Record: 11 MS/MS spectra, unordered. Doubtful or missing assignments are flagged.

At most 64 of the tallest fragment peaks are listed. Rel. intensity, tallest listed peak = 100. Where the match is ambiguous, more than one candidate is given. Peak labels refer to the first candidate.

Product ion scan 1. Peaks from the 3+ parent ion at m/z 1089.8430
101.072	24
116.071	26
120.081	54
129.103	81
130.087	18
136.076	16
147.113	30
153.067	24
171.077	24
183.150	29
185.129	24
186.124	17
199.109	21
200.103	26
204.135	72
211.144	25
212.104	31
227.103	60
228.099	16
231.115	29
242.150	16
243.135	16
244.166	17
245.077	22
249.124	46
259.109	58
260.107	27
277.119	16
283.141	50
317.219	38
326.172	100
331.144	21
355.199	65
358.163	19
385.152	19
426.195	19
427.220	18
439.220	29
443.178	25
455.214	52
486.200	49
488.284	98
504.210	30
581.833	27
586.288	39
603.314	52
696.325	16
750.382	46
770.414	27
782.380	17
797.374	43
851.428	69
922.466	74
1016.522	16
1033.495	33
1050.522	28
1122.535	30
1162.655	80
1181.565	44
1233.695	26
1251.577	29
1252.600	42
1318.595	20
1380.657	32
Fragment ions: imm. Q at 101.072, imm. F at 120.081, y1-H2O at 129.103, y1-NH3 at 130.087, y1 at 147.113, int. PL-CO at 183.150, y2-H2O at 186.124, int. TP at 199.109, int. QA at 200.103, y2 at 204.135, int. PL at 211.144, int. PE at 227.103, int. LGA at 242.150, int. EL at 243.135, int. ED at 245.077, a2 at 249.124, b2-H2O at 259.109, int. MQ at 260.107, b2 at 277.119, y3 at 317.219, int. PLD at 326.172, int. AMQ at 331.144, int. PEK at 355.199, int. LDE at 358.163, int. DTPL at 427.220, int. PEDT at 443.178, int. PLDE at 455.214, y5 at 488.284, b5-H2O at 504.210, y6-NH3 at 586.288, y6 at 603.314, int. PEKPED at 696.325, y7 at 750.382, y8 at 851.428, y9 at 922.466, y10-NH3 at 1033.495, y10 at 1050.522, y11 at 1181.565, y12 at 1252.600, b12 at 1318.595, y14 at 1380.657
Suggested sequence: EFGSTPEKPEDTPLDELGAAMQATFDGNLGK at M+2
Assignment confidence: 0.90

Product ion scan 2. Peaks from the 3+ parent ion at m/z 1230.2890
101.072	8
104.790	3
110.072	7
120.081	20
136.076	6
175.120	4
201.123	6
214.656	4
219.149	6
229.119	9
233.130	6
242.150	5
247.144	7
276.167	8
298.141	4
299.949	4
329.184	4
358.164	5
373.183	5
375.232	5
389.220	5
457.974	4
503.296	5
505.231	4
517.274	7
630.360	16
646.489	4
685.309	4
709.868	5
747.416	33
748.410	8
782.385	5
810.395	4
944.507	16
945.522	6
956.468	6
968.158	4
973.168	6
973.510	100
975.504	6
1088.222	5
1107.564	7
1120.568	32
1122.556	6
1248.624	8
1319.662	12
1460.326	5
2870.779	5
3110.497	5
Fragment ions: imm. Q at 101.072, imm. F at 120.081, imm. Y at 136.076, y1 at 175.120, int. LS at 201.123, int. FV-CO at 219.149, int. DL at 229.119, int. QL at 242.150, int. FV at 247.144, y2 at 276.167, int. QFP at 373.183, y3 at 375.232, b3 at 389.220, y4 at 503.296, int. DLEF at 505.231, b4 at 517.274, b5 at 630.360, y6 at 747.416, b8 at 944.507, y8-NH3 at 956.468, y8 at 973.510, b9 at 1107.564, y9 at 1120.568, y10 at 1248.624, y11 at 1319.662
Suggested sequence: LFQQLSQVYETVDLEFVESLAQFPEPFQVTR at M+1
Assignment confidence: 0.90

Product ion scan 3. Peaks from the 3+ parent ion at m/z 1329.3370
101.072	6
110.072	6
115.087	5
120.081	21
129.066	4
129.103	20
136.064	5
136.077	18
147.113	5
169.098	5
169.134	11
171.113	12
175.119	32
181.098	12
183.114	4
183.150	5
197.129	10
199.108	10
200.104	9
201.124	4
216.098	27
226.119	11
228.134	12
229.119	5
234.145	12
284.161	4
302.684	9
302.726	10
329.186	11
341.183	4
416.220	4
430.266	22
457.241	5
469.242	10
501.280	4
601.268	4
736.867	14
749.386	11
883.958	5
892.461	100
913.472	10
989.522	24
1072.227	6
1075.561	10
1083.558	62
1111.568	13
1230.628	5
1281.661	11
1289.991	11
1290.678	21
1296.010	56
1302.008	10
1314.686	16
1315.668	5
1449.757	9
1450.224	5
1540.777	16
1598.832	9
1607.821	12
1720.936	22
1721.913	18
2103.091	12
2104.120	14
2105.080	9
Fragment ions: imm. Q at 101.072, imm. F at 120.081, int. VP-CO at 169.134, int. GL at 171.113, y1 at 175.119, int. PT-H2O at 181.098, int. LS-H2O at 183.114, int. VP at 197.129, int. PT at 199.108, int. LS at 201.124, b2 at 216.098, int. PQ at 226.119, int. NL at 228.134, int. LD at 229.119, int. SVP at 284.161, b3 at 329.186, b4 at 416.220, b5-H2O at 469.242, y15-NH3++ at 883.958, y7 at 892.461, y8 at 989.522, y19++ at 1083.558, y21++ at 1230.628, p-H3PO4+++ at 1296.010, y11 at 1314.686, y13 at 1540.777, y28-H2O++ at 1598.832, y28++ at 1607.821, b17-H3PO4 at 1720.936, b21-H3PO4 at 2103.091
Suggested sequence: TNLSASVPTLASERPLT[+79.9663]PGLDSRPEPVEPQFVNTQR at M+2
Assignment confidence: 0.65
Not ruled out: TNLSASVPTLAS[+79.9663]ERPLTPGLDSRPEPVEPQFVNTQR at M+2, 0.10; TNLSASVPT[+79.9663]LASERPLTPGLDSRPEPVEPQFVNTQR at M+2, 0.05; TNLSAS[+79.9663]VPTLASERPLTPGLDSRPEPVEPQFVNTQR at M+2, 0.05
The fragments leave the site open.

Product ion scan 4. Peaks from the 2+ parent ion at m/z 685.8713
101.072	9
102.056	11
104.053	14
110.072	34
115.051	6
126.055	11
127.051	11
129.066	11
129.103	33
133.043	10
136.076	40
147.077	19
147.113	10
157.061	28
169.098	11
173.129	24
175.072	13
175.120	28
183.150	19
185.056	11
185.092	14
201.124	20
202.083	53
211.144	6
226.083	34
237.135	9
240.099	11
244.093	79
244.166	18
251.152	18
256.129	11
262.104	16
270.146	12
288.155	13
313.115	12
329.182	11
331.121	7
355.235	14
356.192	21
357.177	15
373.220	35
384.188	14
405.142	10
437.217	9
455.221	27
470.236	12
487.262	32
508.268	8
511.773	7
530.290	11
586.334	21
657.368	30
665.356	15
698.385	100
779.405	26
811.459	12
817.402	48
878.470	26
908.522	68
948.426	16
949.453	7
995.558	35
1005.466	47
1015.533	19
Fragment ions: imm. Q at 101.072, y1-H2O at 129.103, a2 at 147.077, y1 at 147.113, b2-H2O at 157.061, b2 at 175.072, b3-H2O at 244.093, y2 at 244.166, int. PAS at 256.129, b3 at 262.104, int. SSI-H2O at 270.146, int. SSI at 288.155, b4-H2O at 357.177, int. PASQ at 384.188, y5 at 530.290, y7 at 698.385, y9 at 908.522, y10 at 995.558
Suggested sequence: SSSISPLPASQAPK at M+1
Assignment confidence: 0.99

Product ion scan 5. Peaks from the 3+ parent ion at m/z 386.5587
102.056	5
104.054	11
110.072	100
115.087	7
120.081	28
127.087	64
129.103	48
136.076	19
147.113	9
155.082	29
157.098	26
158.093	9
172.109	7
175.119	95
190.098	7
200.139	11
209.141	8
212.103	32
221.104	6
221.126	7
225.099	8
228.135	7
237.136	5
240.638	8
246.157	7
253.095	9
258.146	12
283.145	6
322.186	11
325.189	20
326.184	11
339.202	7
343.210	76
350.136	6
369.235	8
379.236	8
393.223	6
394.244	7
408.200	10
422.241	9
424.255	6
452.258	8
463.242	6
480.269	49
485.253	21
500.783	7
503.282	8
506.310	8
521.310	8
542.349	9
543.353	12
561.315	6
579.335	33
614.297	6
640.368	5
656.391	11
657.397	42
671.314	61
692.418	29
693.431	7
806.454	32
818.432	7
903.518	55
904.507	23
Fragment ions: imm. H at 110.072, int. GP-CO at 127.087, a2 at 129.103, int. GP at 155.082, b2 at 157.098, y1-NH3 at 158.093, y3++ at 172.109, y1 at 175.119, int. NL-CO at 200.139, int. VH-CO at 209.141, int. PN at 212.103, int. NL at 228.135, int. VH at 237.136, y4++ at 240.638, y2 at 246.157, int. PNL at 325.189, y3-NH3 at 326.184, y3 at 343.210, int. PPNL at 422.241, int. PNLV at 424.255, y8++ at 452.258, y4-NH3 at 463.242, y4 at 480.269, y9++ at 500.783, int. PPNLV at 521.310, int. PNLVH at 561.315, y5 at 579.335, y6 at 692.418, y7 at 806.454, y8 at 903.518
Suggested sequence: VGPPNLVHPAR at M+1
Assignment confidence: 0.99

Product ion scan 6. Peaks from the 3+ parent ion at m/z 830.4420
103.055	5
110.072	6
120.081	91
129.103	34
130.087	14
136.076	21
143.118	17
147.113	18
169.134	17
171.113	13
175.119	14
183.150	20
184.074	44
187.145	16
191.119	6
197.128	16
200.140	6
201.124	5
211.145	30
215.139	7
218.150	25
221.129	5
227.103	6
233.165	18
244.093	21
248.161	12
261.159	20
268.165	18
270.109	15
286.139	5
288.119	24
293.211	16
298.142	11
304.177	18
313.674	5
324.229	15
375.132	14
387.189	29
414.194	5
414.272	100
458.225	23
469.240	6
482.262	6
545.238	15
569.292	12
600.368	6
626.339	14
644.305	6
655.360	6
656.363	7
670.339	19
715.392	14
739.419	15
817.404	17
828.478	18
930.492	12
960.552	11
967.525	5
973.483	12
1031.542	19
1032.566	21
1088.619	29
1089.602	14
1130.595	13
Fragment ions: imm. F at 120.081, y1-H2O at 129.103, y1-NH3 at 130.087, y1 at 147.113, y2 at 248.161, b2 at 304.177, b5++ at 313.674, y4 at 482.262, y5 at 569.292, b5 at 626.339, y6 at 670.339, b6 at 739.419, y7 at 817.404, y8 at 930.492, b8 at 973.483, y9 at 1031.542, y10 at 1130.595
Suggested sequence: RFPPQLSM[+15.9949]LGTLVTIFTSSFTK at M+2
Assignment confidence: 0.90

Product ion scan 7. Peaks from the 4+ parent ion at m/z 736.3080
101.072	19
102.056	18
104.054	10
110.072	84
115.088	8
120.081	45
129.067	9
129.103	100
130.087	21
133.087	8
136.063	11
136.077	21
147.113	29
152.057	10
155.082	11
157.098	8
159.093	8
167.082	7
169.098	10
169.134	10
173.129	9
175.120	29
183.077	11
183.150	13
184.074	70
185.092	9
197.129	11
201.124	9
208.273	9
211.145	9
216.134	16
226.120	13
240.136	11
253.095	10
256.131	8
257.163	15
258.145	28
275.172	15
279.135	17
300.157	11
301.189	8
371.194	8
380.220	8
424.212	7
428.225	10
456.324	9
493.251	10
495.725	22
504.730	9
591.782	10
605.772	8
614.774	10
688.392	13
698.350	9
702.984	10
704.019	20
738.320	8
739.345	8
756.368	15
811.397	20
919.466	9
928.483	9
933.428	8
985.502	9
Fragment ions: imm. Q at 101.072, imm. E at 102.056, imm. M at 104.054, imm. H at 110.072, y1-H2O at 129.103, y1-NH3 at 130.087, imm. Y at 136.077, y1 at 147.113, b2-H3PO4 at 185.092, y2-H2O at 257.163, y2-NH3 at 258.145, y2 at 275.172, b5-H3PO4++ at 279.135, int. ADI at 300.157, b4-H3PO4 at 428.225, b9-H3PO4++ at 504.730, b11-H3PO4++ at 614.774, b7-H3PO4 at 756.368, y8 at 933.428
Suggested sequence: TT[+79.9663]SREAQHDYGMVNGSGHDADIEDQK at M+1
Assignment confidence: 0.40
Not ruled out: T[+79.9663]TSREAQHDYGMVNGSGHDADIEDQK at M+1, 0.35; TTS[+79.9663]REAQHDYGMVNGSGHDADIEDQK at M+1, 0.15
The fragments leave the site open.

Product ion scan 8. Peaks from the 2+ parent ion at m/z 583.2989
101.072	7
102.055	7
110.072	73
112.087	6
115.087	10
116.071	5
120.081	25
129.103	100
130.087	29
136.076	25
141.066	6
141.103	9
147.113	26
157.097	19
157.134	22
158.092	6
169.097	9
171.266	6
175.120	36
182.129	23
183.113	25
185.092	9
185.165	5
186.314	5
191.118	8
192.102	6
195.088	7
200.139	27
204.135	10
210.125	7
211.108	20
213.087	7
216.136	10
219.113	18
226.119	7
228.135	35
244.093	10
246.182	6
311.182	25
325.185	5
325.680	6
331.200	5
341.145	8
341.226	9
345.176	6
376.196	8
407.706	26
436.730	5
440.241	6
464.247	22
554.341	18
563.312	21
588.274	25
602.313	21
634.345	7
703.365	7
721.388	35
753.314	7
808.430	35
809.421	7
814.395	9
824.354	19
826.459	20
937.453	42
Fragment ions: imm. E at 102.055, imm. R-NH3 at 112.087, y1-NH3 at 158.092, y1 at 175.120, a2 at 200.139, b2-H2O at 210.125, b2-NH3 at 211.108, b2 at 228.135, int. SSAV at 345.176, y4 at 464.247, y5 at 563.312, y6 at 634.345, y7-H2O at 703.365, y7 at 721.388, y8 at 808.430, y9 at 937.453
Suggested sequence: LNESSAVSTTR at M+1
Assignment confidence: 0.99

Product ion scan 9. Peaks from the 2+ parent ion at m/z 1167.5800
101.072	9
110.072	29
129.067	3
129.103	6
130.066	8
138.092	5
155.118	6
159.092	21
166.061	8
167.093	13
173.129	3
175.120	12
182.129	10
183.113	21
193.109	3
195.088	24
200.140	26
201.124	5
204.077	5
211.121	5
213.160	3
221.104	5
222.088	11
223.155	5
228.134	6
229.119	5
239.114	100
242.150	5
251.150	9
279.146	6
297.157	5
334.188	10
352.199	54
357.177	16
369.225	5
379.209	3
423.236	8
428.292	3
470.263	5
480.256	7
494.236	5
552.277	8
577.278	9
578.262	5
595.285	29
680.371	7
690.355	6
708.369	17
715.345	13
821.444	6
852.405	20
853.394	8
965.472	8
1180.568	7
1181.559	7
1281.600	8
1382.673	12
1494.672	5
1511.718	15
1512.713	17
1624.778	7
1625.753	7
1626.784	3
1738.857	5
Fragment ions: imm. Q at 101.072, imm. H at 110.072, y1 at 175.120, int. DL-CO at 201.124, a2 at 211.121, b2-H2O at 221.104, int. HL-CO at 223.155, int. DL at 229.119, b2 at 239.114, int. LQ at 242.150, int. HL at 251.150, b3-H2O at 334.188, b3 at 352.199, int. LQD at 357.177, int. HLQ at 379.209, y3 at 423.236, int. LQDL at 470.263, b4 at 480.256, int. HLQD at 494.236, y4 at 552.277, b5-H2O at 577.278, b5-NH3 at 578.262, b5 at 595.285, a6 at 680.371, b6-H2O at 690.355, b6 at 708.369, y5 at 715.345, b7 at 821.444, y6 at 852.405, y7 at 965.472, y9 at 1180.568, y10 at 1281.600, y11 at 1382.673, y12-NH3 at 1494.672, y12 at 1511.718, y12 M+1 at 1512.713, y13 at 1624.778
Suggested sequence: THLQDLIETTSQIHYETFR at M+2
Assignment confidence: 0.99

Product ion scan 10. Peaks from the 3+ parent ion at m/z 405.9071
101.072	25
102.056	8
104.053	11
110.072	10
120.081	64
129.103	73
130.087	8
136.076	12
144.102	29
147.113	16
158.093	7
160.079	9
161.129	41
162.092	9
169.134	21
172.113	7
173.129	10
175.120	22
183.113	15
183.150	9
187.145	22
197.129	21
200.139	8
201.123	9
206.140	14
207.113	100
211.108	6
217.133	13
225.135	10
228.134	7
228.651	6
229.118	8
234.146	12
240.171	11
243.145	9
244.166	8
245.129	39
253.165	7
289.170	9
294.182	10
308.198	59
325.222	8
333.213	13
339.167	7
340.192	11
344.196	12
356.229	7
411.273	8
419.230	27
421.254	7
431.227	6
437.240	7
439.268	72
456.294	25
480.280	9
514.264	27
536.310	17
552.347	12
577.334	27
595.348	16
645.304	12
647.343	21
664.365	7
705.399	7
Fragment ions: imm. Q at 101.072, imm. F at 120.081, y1-H2O at 129.103, y1-NH3 at 130.087, y1 at 147.113, b4-NH3++ at 162.092, b3-H2O at 225.135, b3 at 243.145, y2 at 294.182, int. KPV at 325.222, b4 at 340.192, a5 at 411.273, y3-H2O at 419.230, b5-H2O at 421.254, y3 at 437.240, b5 at 439.268, y4 at 536.310, b6 at 552.347, y5-NH3 at 647.343, y5 at 664.365
Suggested sequence: GGKPVIQVE[+14.0157]FK
Assignment confidence: 0.85
Not ruled out: something else, 0.15

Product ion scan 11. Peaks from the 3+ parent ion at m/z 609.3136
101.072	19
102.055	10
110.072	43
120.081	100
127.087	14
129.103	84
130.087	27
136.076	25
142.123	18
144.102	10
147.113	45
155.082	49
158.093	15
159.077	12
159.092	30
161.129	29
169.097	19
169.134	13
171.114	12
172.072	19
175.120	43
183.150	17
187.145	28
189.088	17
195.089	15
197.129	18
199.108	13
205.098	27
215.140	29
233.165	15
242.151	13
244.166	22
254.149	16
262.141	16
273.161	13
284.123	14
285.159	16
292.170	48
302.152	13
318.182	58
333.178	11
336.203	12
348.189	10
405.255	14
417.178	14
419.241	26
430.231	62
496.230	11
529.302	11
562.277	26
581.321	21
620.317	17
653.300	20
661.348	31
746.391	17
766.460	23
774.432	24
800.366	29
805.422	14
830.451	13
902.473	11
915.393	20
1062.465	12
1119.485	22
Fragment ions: imm. H at 110.072, y1-H2O at 129.103, y1-NH3 at 130.087, y1 at 147.113, imm. W at 159.092, a2 at 187.145, b2-H2O at 197.129, b2 at 215.140, a3 at 244.166, b3-H2O at 254.149, y2 at 262.141, int. PAD at 284.123, y3 at 333.178, y4 at 430.231, y5 at 529.302, y12++ at 620.317
Suggested sequence: LTGAGWGGC[+57.0215]SVHLVPADK at M+1
Assignment confidence: 0.90

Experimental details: The sample was obtained from Neurospora crassa. Proteins were digested with trypsin. The instrument was Q Exactive.